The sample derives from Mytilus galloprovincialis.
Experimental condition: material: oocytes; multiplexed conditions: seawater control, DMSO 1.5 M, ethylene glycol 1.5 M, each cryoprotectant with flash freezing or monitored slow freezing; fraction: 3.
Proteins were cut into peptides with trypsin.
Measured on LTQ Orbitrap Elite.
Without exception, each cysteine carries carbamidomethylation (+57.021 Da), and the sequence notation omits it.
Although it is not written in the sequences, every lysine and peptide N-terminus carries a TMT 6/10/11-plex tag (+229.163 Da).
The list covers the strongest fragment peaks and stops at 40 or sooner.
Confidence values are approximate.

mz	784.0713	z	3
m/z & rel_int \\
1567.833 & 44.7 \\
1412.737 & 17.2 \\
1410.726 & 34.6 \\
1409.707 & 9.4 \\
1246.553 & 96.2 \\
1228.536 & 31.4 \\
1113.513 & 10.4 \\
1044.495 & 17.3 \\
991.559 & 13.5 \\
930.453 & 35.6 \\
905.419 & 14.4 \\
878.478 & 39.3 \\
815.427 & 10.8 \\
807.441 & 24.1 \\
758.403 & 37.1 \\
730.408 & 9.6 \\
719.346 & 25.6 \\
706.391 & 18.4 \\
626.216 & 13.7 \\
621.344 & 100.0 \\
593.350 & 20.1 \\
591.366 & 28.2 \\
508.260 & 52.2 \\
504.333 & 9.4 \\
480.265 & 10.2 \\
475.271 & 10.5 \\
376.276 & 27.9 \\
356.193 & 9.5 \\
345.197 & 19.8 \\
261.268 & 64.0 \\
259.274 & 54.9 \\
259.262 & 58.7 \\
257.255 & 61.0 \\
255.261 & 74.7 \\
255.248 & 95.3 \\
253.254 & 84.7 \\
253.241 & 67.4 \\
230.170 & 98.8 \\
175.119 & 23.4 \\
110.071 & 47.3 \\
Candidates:
#1 DYIHGDNSDIIATDSQK (99%)
Modified residues: only the fixed ones
Molecular formula: C95[13C]8H162N24[15N]2O36
Calculated monoisotopic mass: 2349.1854 Da
Precursor mass error: +2.8 ppm
Protein match: Uricase (MGAL_10B013622, A0A8B6BN82)
Measured neutral mass: 2349.192 Da
Fragment matches:
110.07  imm. H
230.17  intact tag
345.20  b1
376.28  y1
480.27  a2
504.33  y2
508.26  b2
591.37  y3
593.35  a3
621.34  b3
706.39  y4
730.41  a4
758.40  b4
807.44  y5
815.43  b5
878.48  y6
930.45  b6
991.56  y7
1044.50  b7
1113.51  b8-H2O
1228.54  b9-H2O
1246.55  b9